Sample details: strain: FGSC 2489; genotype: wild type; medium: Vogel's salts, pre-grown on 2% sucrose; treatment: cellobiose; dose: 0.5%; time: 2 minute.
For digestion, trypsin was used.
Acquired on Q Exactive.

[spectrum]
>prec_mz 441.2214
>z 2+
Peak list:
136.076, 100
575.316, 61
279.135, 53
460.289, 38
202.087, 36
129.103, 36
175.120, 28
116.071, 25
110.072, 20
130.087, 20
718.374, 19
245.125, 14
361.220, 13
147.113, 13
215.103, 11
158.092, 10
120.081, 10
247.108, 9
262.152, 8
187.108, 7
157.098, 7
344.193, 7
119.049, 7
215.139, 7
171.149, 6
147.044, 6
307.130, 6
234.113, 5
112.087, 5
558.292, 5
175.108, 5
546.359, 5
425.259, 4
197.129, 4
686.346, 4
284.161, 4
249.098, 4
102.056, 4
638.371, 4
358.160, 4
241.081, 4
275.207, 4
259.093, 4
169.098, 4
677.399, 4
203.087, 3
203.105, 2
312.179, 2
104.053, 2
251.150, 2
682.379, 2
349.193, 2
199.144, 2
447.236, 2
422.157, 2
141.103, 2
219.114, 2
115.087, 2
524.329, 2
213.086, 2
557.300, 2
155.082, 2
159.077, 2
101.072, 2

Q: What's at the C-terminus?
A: Arginine, symbol R.

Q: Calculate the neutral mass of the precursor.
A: 880.428 Da, calculated as (m/z − 1.00728) × 2.

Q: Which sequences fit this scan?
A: YE[Methyl]DVVSR 90%

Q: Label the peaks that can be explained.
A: 112.087 is imm(R-NH3); 136.076 is imm(Y); 158.092 is y1-NH3; 169.098 is internal VS-H2O; 171.149 is internal VV-CO; 175.120 is y1; 187.108 is internal VS; 199.144 is internal VV; 215.103 is internal DV; 241.081 is internal E[Methyl]D-H2O; 245.125 is y2-NH3; 259.093 is internal E[Methyl]D; 262.152 is y2; 279.135 is a2; 307.130 is b2; 344.193 is y3-NH3; 358.160 is internal E[Methyl]DV; 361.220 is y3; 422.157 is b3; 460.289 is y4; 557.300 is y5-H2O; 558.292 is y5-NH3; 575.316 is y5; 718.374 is y6

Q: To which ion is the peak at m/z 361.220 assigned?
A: m/z 361.220 is assigned as y3, that is, the last 3 residues (VSR), charge 1+.

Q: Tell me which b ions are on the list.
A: b2 and b3.